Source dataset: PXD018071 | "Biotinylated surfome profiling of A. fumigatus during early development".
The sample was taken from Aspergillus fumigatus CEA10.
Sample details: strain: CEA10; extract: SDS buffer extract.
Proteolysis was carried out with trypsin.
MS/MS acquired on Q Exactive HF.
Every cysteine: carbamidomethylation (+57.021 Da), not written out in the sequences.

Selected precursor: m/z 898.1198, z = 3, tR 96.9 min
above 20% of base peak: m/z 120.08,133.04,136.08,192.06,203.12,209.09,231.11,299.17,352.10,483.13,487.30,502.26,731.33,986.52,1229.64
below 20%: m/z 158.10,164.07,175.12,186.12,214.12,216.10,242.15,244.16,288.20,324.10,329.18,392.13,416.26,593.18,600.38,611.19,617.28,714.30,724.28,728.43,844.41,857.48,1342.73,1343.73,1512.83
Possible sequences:
#1 (fo)-YCMQLSQIQGLIGSVEEQLAQLR (90%)
PTMs: formylation on the N-terminus
Monoisotopic mass: 2691.3360 Da
Precursor mass error: +0.6 ppm
Share of listed intensity explained: 68%
Protein: Keratin, type I cytoskeletal 16 (KRT16, P08779)
Taxon: Homo sapiens
Residues the ladder does not order: S6-Q9, G10-L11, G13-V15
Annotated peaks: b2+ = 352.10, y11+ = 1229.64, imm. Y = 136.08, imm. C(cam) = 133.04, y8+ = 986.52, b3+ = 483.13, y4+ = 487.30, b1+ = 192.06, internal-IQG = 299.17, y1+ = 175.12, b4+ = 611.19, b5+ = 724.28, internal-SQ = 216.10, y3+ = 416.26, y7+ = 857.48, y2+ = 288.20, b4-H2O+ = 593.18, internal-QL = 242.15, y5+ = 600.38, a1+ = 164.07, y6+ = 728.43, y14+ = 1512.83, y12+ isotope = 1343.73, y12+ = 1342.73, internal-QLS = 329.18, a2+ = 324.10